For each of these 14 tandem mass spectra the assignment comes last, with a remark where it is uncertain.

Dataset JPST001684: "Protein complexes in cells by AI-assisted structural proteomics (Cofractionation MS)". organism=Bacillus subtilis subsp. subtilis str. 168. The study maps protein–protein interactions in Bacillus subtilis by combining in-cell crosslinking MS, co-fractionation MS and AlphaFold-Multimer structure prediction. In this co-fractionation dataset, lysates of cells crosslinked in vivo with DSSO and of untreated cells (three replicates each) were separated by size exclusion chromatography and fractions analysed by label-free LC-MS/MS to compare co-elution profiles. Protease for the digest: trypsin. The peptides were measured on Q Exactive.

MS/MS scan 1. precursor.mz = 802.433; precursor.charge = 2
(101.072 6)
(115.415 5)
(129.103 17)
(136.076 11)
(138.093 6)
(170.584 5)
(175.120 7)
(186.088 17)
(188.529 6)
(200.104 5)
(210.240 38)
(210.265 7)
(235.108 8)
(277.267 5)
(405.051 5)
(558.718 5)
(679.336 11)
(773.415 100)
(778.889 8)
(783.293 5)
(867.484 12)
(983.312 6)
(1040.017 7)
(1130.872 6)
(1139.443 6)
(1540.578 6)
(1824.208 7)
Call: no peptide assigned

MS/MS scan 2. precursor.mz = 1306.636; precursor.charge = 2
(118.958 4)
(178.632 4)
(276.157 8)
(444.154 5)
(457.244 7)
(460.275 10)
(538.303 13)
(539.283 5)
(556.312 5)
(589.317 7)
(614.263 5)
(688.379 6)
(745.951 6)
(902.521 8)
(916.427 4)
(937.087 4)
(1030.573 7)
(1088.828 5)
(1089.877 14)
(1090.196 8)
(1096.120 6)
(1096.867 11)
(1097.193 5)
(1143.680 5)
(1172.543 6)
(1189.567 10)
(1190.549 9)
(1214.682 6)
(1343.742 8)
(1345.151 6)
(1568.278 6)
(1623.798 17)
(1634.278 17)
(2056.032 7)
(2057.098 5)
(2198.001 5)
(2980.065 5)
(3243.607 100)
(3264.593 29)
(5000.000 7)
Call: no peptide assigned

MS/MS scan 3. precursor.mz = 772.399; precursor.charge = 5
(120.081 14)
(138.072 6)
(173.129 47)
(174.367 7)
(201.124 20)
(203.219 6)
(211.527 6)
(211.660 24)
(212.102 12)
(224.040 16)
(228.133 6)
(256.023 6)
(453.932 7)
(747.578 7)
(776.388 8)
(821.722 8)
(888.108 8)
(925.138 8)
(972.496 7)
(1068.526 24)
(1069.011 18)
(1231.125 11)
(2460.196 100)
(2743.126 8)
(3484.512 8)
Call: TVEAELDTILLSIPNIPHESVPVGETEDDNVEVRK
How sure: toss-up
Fragment annotation: 1068.526 -> y19²⁺; 2460.196 -> y22; 925.138 -> y25³⁺; 201.124 -> b2; 972.496 -> b9; 173.129 -> a2; 212.102 -> internal PN; 228.133 -> internal NI

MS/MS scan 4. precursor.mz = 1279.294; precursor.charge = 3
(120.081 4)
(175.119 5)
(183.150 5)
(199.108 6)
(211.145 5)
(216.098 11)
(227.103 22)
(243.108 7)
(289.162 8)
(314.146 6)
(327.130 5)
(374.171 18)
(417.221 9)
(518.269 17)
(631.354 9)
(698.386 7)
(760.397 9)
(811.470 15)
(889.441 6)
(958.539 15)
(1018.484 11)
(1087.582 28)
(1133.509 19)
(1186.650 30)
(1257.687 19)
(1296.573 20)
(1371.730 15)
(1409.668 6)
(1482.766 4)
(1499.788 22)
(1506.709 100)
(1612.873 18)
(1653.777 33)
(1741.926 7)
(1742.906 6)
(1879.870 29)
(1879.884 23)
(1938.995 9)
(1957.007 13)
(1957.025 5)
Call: EGLRELLFEVANQLENTPEFPLYDEEELTQNR
How sure: near certain
Fragment annotation: 175.119 -> y1; 289.162 -> y2; 417.221 -> y3; 518.269 -> y4; 631.354 -> y5; 760.397 -> y6; 889.441 -> y7; 1018.484 -> y8; 1133.509 -> y9; 1296.573 -> y10; 1409.668 -> y11; 1506.709 -> y12; 1653.777 -> y13; 1879.870 -> y15; 698.386 -> b6; 811.470 -> b7; 958.539 -> b8; 1087.582 -> b9; 1186.650 -> b10; 1257.687 -> b11; 1371.730 -> b12; 1499.788 -> b13; 1612.873 -> b14; 1741.926 -> b15; 1957.007 -> b17; 1482.766 -> b13-NH3; 1938.995 -> b17-H2O; 183.150 -> internal PL-CO; 199.108 -> internal TP; 211.145 -> internal PL; 216.098 -> internal NT; 227.103 -> internal PE; 243.108 -> internal NQ; 314.146 -> internal ANQ; 374.171 -> internal PEF; 120.081 -> immonium F

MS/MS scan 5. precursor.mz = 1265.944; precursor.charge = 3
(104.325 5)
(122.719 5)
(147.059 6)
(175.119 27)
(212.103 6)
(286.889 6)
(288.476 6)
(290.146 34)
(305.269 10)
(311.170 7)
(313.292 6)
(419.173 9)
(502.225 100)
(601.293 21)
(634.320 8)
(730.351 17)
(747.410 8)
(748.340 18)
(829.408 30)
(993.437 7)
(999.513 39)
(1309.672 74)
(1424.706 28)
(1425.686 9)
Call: STLFNAITQAGAESANYPFC[+71.0371]TIDPNVGIVEVPDDR
How sure: very likely
Fragment annotation: 175.119 -> y1; 290.146 -> y2; 502.225 -> y4; 601.293 -> y5; 829.408 -> y7; 999.513 -> y9; 1309.672 -> y12; 1424.706 -> y13; 634.320 -> b6; 747.410 -> b7; 212.103 -> internal PN; 311.170 -> internal PNV; 419.173 -> internal PFC[+71.0371]

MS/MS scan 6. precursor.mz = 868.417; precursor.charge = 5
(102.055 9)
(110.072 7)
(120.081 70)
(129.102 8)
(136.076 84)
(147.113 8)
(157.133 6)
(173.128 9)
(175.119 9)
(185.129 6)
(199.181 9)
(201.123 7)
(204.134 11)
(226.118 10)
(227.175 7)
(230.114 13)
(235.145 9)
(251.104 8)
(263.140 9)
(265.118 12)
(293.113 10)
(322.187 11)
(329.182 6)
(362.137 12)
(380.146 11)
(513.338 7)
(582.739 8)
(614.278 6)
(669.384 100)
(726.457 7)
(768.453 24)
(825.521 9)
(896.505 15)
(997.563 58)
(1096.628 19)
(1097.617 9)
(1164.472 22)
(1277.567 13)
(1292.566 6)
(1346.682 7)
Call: TPMHFFDSSNLYTPNRDISEFTVYESYVTQVPLHFR
How sure: very likely
Fragment annotation: 175.119 -> y1; 322.187 -> y2; 669.384 -> y5; 768.453 -> y6; 896.505 -> y7; 997.563 -> y8; 1096.628 -> y9; 614.278 -> b5; 1164.472 -> b10; 582.739 -> b10²⁺; 1277.567 -> b11; 1292.566 -> b22-NH3²⁺; 173.128 -> internal IS-CO; 201.123 -> internal IS; 230.114 -> internal TQ; 235.145 -> internal VY-CO; 251.104 -> internal SY; 263.140 -> internal VY; 265.118 -> internal YT; 293.113 -> internal YE; 329.182 -> internal VTQ; 362.137 -> internal YES-H2O; 380.146 -> internal YES; 102.055 -> immonium E; 110.072 -> immonium H; 120.081 -> immonium F; 136.076 -> immonium Y

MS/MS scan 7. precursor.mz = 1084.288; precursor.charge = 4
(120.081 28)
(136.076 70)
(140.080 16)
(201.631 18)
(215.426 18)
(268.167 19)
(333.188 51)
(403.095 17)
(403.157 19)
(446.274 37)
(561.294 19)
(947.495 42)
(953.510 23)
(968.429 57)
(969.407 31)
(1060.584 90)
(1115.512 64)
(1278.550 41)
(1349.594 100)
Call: LQANAHAIQLPIGAEDNFEGIIDLVENVAYFYEDDLGTR
How sure: toss-up
Fragment annotation: 333.188 -> y3; 446.274 -> y4; 561.294 -> y5; 968.429 -> y8; 1115.512 -> y9; 1278.550 -> y10; 1349.594 -> y11; 947.495 -> b9; 1060.584 -> b10; 268.167 -> internal PIG; 120.081 -> immonium F; 136.076 -> immonium Y

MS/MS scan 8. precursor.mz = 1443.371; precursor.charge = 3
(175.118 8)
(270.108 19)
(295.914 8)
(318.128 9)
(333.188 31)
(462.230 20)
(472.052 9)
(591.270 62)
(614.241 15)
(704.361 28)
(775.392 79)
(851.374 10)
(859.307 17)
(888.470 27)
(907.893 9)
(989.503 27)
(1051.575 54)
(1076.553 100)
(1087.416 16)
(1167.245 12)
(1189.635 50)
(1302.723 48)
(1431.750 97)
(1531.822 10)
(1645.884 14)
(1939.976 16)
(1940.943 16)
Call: TTDVTGIIHLPEGVEM[+15.9949]VMPGDNTEMNVELISTIAIEEGTR
How sure: long shot
Could also be: TTDVTGIIHLPEGVEMVM[+15.9949]PGDNTEMNVELISTIAIEEGTR (long shot); TTDVTGIIHLPEGVEMVMPGDNTEM[+15.9949]NVELISTIAIEEGTR (long shot)
The peaks do not settle the modification site.
Fragment annotation (first sequence): 175.118 -> y1; 333.188 -> y3; 462.230 -> y4; 591.270 -> y5; 704.361 -> y6; 775.392 -> y7; 888.470 -> y8; 1076.553 -> y10; 1189.635 -> y11; 1302.723 -> y12; 1431.750 -> y13; 318.128 -> b3; 1051.575 -> b10; 270.108 -> internal PGD; 614.241 -> internal PGDNTE

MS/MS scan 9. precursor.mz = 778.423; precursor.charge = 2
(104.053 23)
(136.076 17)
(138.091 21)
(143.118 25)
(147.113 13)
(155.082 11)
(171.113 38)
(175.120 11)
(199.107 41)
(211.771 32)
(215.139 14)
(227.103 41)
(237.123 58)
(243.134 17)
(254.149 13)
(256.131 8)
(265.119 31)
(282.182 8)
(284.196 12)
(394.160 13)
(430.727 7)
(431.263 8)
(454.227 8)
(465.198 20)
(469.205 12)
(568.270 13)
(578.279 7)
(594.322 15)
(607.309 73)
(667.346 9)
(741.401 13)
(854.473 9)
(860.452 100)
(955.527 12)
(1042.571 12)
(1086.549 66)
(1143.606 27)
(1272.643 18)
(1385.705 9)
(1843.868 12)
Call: AVLETSTLFYGGGIK
How sure: near certain
Fragment annotation: 147.113 -> y1; 431.263 -> y5; 594.322 -> y6; 741.401 -> y7; 854.473 -> y8; 955.527 -> y9; 1042.571 -> y10; 1143.606 -> y11; 1272.643 -> y12; 1385.705 -> y13; 171.113 -> b2; 284.196 -> b3; 143.118 -> a2; 136.076 -> immonium Y

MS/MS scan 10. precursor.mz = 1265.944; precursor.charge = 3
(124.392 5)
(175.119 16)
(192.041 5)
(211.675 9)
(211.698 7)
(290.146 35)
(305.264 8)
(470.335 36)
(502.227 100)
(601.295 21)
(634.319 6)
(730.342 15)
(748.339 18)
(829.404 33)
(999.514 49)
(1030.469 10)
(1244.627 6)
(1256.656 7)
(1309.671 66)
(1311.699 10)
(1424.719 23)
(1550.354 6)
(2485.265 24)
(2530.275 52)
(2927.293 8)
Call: STLFNAITQAGAESANYPFC[+71.0371]TIDPNVGIVEVPDDR
How sure: very likely
Fragment annotation: 175.119 -> y1; 290.146 -> y2; 502.227 -> y4; 601.295 -> y5; 730.342 -> y6; 829.404 -> y7; 999.514 -> y9; 1309.671 -> y12; 1424.719 -> y13; 634.319 -> b6; 748.339 -> internal PFC[+71.0371]TID

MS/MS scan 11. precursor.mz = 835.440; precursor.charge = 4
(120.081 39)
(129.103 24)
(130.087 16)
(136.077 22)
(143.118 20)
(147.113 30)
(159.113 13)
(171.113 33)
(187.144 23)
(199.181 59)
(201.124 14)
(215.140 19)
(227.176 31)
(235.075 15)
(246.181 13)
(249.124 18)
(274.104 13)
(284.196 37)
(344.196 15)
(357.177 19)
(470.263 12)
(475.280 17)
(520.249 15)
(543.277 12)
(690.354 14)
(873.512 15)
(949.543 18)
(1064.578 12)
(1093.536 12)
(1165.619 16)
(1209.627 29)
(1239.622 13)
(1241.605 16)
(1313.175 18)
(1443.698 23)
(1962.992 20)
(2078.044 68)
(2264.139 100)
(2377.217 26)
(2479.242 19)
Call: no reliable match

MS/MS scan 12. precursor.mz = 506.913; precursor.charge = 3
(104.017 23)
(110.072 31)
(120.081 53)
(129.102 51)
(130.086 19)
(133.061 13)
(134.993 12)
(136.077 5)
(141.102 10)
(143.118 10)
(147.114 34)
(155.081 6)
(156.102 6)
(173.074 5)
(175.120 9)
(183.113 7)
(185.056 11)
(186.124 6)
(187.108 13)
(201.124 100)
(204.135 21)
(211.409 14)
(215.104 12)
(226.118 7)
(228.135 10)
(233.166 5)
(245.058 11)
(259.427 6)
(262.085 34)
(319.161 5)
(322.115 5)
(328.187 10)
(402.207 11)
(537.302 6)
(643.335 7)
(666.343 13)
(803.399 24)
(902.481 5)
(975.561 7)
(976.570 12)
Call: DC[+71.0371]DVLVHEATFAK
How sure: very likely
Fragment annotation: 147.114 -> y1; 183.113 -> y3²⁺; 537.302 -> y5; 666.343 -> y6; 803.399 -> y7; 402.207 -> y7²⁺; 902.481 -> y8; 129.102 -> y1-H2O; 130.086 -> y1-NH3; 201.124 -> y2-NH3; 262.085 -> a2; 187.108 -> internal DV-CO; 215.104 -> internal DV; 328.187 -> internal DVL; 110.072 -> immonium H; 120.081 -> immonium F

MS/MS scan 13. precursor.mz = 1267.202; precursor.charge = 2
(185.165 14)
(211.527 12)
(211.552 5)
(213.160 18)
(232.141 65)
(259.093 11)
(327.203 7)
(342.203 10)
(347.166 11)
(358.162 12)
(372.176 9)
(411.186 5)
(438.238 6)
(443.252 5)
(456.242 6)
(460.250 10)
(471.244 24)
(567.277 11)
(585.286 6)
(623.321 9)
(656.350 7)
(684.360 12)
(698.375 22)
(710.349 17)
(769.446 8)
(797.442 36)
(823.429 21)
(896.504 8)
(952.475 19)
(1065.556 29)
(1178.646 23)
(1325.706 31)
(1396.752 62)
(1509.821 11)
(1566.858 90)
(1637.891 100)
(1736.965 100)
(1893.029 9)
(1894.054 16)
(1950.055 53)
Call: LVEELGGVVAGIAFLIELSYLDGR
How sure: near certain
Fragment annotation: 232.141 -> y2; 347.166 -> y3; 460.250 -> y4; 623.321 -> y5; 710.349 -> y6; 823.429 -> y7; 952.475 -> y8; 1065.556 -> y9; 1178.646 -> y10; 1325.706 -> y11; 1396.752 -> y12; 1509.821 -> y13; 1566.858 -> y14; 1637.891 -> y15; 1736.965 -> y16; 1893.029 -> y18; 1950.055 -> y19; 213.160 -> b2; 342.203 -> b3; 471.244 -> b4; 698.375 -> b7; 797.442 -> b8; 896.504 -> b9; 185.165 -> a2; 443.252 -> a4; 769.446 -> a8; 259.093 -> internal EE; 327.203 -> internal LGGV; 358.162 -> internal VEE; 372.176 -> internal EEL

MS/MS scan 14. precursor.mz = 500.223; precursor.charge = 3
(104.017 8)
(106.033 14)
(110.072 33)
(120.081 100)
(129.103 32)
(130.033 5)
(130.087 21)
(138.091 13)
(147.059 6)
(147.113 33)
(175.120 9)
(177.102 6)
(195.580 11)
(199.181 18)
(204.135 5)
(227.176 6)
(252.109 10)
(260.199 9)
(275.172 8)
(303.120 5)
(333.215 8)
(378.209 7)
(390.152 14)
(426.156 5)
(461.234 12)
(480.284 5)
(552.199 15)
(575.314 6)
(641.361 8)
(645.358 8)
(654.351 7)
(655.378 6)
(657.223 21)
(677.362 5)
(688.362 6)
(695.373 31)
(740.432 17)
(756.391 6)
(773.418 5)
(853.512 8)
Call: HNC[+71.0371]C[+71.0371]GFGGTFSVK
How sure: very likely
Fragment annotation: 147.113 -> y1; 333.215 -> y3; 480.284 -> y4; 695.373 -> y7; 252.109 -> b2; 426.156 -> b3; 657.223 -> b5; 129.103 -> y1-H2O; 130.087 -> y1-NH3; 677.362 -> y7-H2O; 110.072 -> immonium H; 120.081 -> immonium F